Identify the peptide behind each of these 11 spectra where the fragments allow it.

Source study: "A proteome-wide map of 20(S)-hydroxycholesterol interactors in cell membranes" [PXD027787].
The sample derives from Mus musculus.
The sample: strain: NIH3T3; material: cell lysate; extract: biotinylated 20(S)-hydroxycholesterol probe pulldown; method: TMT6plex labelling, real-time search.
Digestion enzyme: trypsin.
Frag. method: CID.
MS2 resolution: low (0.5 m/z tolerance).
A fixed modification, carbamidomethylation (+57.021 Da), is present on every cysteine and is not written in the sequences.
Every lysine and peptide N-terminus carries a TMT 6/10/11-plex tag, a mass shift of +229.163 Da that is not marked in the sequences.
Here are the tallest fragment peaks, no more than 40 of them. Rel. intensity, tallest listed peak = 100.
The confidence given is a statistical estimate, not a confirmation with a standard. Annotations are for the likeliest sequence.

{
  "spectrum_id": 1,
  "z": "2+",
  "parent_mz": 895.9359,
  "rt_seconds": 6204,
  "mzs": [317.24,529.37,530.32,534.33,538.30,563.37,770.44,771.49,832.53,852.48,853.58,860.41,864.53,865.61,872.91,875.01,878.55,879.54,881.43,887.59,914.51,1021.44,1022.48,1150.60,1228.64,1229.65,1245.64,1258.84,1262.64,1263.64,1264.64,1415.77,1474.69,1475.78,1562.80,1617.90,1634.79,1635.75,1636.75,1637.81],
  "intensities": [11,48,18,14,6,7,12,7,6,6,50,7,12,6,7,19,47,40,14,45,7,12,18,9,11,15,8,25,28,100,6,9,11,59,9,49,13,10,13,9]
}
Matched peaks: 317.24 b1, 529.37 b3, 530.32 b3 isotope, 563.37 y4, 770.44 b5, 771.49 b5 isotope, 860.41 y6-NH3, 914.51 b7, 1021.44 y8, 1228.64 b9, 1245.64 y10-NH3, 1262.64 y10, 1474.69 y12
Hits: {"SPDLQGSWQWSDR": "fairly confident"}
Mods: only the fixed ones
Share of listed intensity explained: 23%
Source protein: Lymphocyte antigen 75 (Ly75, Q60767)
Organism: Mus musculus

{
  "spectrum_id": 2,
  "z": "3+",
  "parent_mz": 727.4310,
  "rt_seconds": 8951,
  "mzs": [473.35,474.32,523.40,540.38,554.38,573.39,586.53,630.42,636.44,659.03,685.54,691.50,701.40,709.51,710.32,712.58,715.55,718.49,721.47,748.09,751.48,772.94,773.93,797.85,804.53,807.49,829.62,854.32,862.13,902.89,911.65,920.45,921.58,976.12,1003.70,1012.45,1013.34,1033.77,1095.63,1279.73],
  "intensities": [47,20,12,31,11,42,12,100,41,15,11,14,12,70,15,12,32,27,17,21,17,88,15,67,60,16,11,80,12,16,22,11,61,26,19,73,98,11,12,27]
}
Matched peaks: 523.40 y2, 630.42 b7 2+, 636.44 y3, 659.03 b8 2+, 715.55 b9 2+, 721.47 precursor-H2O 3+, 751.48 y4, 772.94 b10 2+, 804.53 y10 2+, 829.62 b11 2+, 862.13 y11 2+, 902.89 b12 2+ or y12-H2O 2+, 911.65 y12 2+, 921.58 y6
Hits: {"EVDTLKDGIDIFK": "confident"}
Mods: only the fixed ones
Share of listed intensity explained: 39%
Source protein: UL16 binding protein 1 (Ulbp1, Q8HWA3)
Organism: Mus musculus

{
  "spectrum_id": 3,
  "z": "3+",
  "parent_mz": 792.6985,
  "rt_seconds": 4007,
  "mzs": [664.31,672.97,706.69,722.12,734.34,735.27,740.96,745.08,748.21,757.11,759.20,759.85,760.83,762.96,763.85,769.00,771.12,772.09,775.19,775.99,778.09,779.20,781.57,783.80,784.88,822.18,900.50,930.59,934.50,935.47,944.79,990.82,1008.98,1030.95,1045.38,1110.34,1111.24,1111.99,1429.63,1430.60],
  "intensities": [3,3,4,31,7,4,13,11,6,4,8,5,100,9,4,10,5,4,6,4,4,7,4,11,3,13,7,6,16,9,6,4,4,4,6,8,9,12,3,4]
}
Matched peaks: 664.31 b10 2+, 722.12 b11 2+, 734.34 b4, 735.27 b4 isotope, 748.21 y6, 822.18 y15 2+, 934.50 y8, 935.47 y8 isotope, 1429.63 y13
Hits: {"SCQEGRPGPEDGESTAQWR": "fairly confident"}
Mods: only the fixed ones
Share of listed intensity explained: 24%
Source protein: Presenilin-2 (Psen2, Q61144)
Organism: Mus musculus

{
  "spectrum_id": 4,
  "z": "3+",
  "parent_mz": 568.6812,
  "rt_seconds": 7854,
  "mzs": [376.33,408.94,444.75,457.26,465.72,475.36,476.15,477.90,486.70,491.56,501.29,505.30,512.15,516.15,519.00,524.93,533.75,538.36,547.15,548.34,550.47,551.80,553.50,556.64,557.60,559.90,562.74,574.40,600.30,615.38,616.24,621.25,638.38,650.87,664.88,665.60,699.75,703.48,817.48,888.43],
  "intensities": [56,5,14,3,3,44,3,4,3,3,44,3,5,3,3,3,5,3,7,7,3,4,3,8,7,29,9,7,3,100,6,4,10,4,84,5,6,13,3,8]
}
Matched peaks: 376.33 y1, 444.75 b8 2+ or y6 2+, 475.36 y2, 501.29 b9 2+ or y7 2+, 562.74 precursor-H2O 3+, 574.40 y3, 615.38 b11 2+ or b5-H2O, 664.88 b12 2+, 703.48 y4, 817.48 b7, 888.43 b8
Hits: {"ASGSTALAIEVVK": "confident"}
Mods: only the fixed ones
Share of listed intensity explained: 71%
Source protein: Small ribosomal subunit protein mS39 (Ptcd3, Q14C51)
Organism: Mus musculus

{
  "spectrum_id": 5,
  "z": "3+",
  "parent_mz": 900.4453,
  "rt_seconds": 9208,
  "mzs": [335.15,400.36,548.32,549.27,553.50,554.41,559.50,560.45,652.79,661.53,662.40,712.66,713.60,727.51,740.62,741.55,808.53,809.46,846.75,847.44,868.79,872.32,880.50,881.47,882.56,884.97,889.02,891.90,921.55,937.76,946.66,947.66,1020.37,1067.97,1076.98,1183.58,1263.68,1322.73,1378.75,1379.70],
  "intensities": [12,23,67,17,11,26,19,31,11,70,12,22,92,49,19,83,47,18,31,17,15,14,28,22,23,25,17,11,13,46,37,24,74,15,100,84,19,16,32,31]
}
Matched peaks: 335.15 y2, 548.32 y4, 549.27 y4 isotope, 553.50 b4-H2O, 554.41 b4-NH3, 661.53 y11 2+ or y5, 808.53 y6, 809.46 y6 isotope, 846.75 b14 2+, 847.44 b6, 921.55 y7, 937.76 b16-H2O 2+, 946.66 b7 or b16 2+, 1020.37 b17 2+, 1076.98 b18 2+, 1183.58 b20 2+, 1263.68 b10, 1378.75 b11, 1379.70 b11 isotope
Hits: {"LNGGYLVDDSDPDTSLFINVCR": "fairly confident"}
Mods: only the fixed ones
Share of listed intensity explained: 57%
Source protein: Cation-independent mannose-6-phosphate receptor (Igf2r, Q07113)
Organism: Mus musculus

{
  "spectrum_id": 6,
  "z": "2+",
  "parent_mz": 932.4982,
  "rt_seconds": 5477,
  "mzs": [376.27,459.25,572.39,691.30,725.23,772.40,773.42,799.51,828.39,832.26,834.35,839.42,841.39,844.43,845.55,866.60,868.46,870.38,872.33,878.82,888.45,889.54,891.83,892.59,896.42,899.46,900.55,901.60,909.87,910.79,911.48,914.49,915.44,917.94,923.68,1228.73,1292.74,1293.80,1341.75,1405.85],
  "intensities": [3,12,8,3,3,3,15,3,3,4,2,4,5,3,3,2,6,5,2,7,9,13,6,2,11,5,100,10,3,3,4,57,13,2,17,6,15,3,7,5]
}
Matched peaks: 376.27 y1, 459.25 b2, 572.39 b3, 839.42 b6-H2O, 923.68 precursor-H2O 2+, 1228.73 b9, 1292.74 y9, 1293.80 y9 isotope, 1341.75 b10, 1405.85 y10
Hits: {"NDIPSTQENLM(ox)K": "fairly confident"}
Mods: oxidation on M11
Share of listed intensity explained: 21%
Source protein: Transforming growth factor beta receptor type 3 (Tgfbr3, A0A0R4J097)
Organism: Mus musculus

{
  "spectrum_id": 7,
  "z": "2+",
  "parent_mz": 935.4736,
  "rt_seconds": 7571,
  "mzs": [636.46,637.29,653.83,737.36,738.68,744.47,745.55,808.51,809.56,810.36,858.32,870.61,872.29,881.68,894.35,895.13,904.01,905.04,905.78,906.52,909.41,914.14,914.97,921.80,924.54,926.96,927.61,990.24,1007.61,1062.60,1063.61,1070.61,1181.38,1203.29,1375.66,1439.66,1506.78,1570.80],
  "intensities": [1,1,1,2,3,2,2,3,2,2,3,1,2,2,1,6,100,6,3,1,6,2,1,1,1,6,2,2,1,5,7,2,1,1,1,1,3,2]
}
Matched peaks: 808.51 y8, 1062.60 b8
Hits: {"AMGFTPLDM(ox)GSLASAR": "tentative"}

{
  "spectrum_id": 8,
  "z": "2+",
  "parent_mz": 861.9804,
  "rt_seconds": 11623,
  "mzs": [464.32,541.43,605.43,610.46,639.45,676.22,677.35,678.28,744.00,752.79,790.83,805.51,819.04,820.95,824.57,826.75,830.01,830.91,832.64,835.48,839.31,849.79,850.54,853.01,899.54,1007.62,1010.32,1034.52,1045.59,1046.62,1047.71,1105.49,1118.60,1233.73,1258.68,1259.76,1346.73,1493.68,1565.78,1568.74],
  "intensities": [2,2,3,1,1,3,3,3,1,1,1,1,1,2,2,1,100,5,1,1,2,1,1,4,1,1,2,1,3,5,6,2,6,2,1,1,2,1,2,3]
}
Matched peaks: 605.43 b3, 610.46 y3, 853.01 precursor-H2O 2+, 899.54 b5, 1118.60 y7, 1233.73 y8
Hits: {"M(ox)LDFFTIFSK": "fairly confident"}
Mods: oxidation on M1
Share of listed intensity explained: 10%
Source protein: Signal recognition particle receptor subunit alpha (Srpra, Q9DBG7)
Organism: Mus musculus

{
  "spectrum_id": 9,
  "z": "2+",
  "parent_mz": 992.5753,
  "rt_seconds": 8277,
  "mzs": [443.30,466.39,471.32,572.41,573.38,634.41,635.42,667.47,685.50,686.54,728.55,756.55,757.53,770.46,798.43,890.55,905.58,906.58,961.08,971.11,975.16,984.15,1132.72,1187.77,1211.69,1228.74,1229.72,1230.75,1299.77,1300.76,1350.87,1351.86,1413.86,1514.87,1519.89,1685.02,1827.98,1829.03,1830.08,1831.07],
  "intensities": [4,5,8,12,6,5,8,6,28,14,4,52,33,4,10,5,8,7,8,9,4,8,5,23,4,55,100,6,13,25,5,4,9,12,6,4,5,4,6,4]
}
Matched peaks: 443.30 a3, 466.39 y4, 471.32 b3, 572.41 b4, 634.41 y6, 667.47 b5-H2O, 685.50 b5, 686.54 b5 isotope, 728.55 a6, 756.55 b6, 757.53 b6 isotope, 905.58 y9, 1211.69 y12-NH3, 1228.74 y12, 1299.77 y13, 1350.87 b12, 1351.86 b12 isotope, 1685.02 a16
Hits: {"AGLTLAPPEGTLPAPPPR": "fairly confident"}
Mods: only the fixed ones
Share of listed intensity explained: 49%
Source protein: V-type proton ATPase subunit a (Tcirg1, Q91W06)
Organism: Mus musculus

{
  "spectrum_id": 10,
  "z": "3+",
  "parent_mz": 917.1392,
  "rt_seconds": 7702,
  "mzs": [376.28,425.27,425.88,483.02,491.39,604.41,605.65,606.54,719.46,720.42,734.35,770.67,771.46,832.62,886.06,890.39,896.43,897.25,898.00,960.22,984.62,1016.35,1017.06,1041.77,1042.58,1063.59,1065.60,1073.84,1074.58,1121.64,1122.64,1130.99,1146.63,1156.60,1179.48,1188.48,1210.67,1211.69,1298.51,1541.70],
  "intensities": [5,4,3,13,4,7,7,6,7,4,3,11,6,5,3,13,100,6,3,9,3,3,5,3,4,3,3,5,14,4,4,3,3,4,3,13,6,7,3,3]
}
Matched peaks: 376.28 y1, 425.27 b3 2+, 483.02 b4 2+, 491.39 y2, 604.41 y3, 719.46 y4, 720.42 y4 isotope, 770.67 y11 2+, 886.06 b11-H2O 2+, 1063.59 b5, 1073.84 b14 2+, 1121.64 y7, 1210.67 b6
Hits: {"FKDDVM(ox)PGTYCEIDLDK": "confident"}
Mods: oxidation on M6
Share of listed intensity explained: 24%
Source protein: Transmembrane 9 superfamily member 3 (Tm9sf3, Q9ET30)
Organism: Mus musculus

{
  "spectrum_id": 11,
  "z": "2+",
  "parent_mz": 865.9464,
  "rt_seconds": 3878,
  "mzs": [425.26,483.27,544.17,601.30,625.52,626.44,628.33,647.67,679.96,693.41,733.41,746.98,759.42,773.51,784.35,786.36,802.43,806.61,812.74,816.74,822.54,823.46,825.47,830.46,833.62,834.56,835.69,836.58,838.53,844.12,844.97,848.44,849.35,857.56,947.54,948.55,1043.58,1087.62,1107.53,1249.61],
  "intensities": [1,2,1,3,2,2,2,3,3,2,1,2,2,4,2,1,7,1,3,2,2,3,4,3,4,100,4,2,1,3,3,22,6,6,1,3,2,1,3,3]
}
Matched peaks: 483.27 y5, 848.44 a8, 947.54 b9
Hits: {"SGPPGPPGAPGM(ox)PPGGR": "tentative"}